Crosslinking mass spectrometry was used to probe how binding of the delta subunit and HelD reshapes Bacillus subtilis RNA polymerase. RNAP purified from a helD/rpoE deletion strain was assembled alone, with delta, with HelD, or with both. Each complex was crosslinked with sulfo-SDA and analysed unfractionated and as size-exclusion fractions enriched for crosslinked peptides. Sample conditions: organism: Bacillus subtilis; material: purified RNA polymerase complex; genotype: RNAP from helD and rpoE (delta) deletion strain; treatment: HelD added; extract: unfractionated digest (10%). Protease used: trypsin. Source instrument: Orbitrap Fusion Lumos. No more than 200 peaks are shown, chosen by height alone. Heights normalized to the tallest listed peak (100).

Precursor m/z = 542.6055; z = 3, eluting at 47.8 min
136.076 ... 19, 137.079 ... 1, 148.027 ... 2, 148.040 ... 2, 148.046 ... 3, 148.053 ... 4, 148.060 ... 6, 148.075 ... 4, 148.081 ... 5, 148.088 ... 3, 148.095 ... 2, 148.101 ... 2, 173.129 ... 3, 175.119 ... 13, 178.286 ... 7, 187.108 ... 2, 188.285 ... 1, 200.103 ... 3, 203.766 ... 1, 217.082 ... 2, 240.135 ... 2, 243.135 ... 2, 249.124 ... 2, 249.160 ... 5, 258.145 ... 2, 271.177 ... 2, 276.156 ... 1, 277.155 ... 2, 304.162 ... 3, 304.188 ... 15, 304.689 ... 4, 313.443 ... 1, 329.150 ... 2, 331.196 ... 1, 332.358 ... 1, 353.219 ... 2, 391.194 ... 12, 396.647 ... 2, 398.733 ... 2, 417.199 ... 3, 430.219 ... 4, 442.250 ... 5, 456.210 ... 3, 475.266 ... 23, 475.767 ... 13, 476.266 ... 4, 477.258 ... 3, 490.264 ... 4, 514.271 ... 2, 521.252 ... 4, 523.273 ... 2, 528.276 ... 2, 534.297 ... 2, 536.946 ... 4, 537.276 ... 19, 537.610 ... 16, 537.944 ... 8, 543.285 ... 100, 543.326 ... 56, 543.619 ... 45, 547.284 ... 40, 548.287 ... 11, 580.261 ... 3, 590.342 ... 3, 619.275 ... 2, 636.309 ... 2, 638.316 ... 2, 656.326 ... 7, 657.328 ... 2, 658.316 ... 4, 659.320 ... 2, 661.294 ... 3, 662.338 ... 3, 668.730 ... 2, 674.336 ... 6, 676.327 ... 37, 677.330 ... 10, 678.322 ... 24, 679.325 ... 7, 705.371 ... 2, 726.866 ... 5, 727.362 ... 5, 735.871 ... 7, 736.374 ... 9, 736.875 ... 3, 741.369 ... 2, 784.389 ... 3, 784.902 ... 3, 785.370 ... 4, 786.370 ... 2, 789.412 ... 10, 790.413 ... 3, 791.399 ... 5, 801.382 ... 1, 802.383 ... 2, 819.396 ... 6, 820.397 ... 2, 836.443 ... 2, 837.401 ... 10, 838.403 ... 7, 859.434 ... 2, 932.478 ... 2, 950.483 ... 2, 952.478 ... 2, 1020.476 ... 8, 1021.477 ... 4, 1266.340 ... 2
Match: EKTDSLYIEGVSER - high
Mods: none | Calculated monoisotopic mass: 1624.7944 Da | Cleavages seen: 9 of 13 | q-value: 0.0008 | Precursor neutral mass: 1624.795 Da | Residues whose order the peaks leave open: E1-K2, T3-L6
Fragment assignments: 136.076 is Imm-Y | 137.079 is Imm-Y iso1 | 175.119 is y1 | 187.108 is internal VS | 217.082 is internal TD | 240.135 is b2-H2O | 243.135 is internal IE | 249.160 is internal LY-CO | 258.145 is b2 | 277.155 is internal LY | 304.162 is y2 | 331.196 is a3 | 391.194 is y3 | 417.199 is internal TDSL | 456.210 is b4-H2O | 490.264 is y4 | 547.284 is y5 | 548.287 is y5 iso1 | 656.326 is b6-H2O | 657.328 is b6-H2O iso1 | 658.316 is y6-H2O | 659.320 is y6-H2O iso1 | 674.336 is b6 | 676.327 is y6 | 677.330 is y6 iso1 | 789.412 is y7 | 790.413 is y7 iso1 | 819.396 is b7-H2O | 820.397 is b7-H2O iso1 | 837.401 is b7 | 838.403 is b7 iso1 | 932.478 is b8-H2O | 950.483 is b8 | 952.478 is y8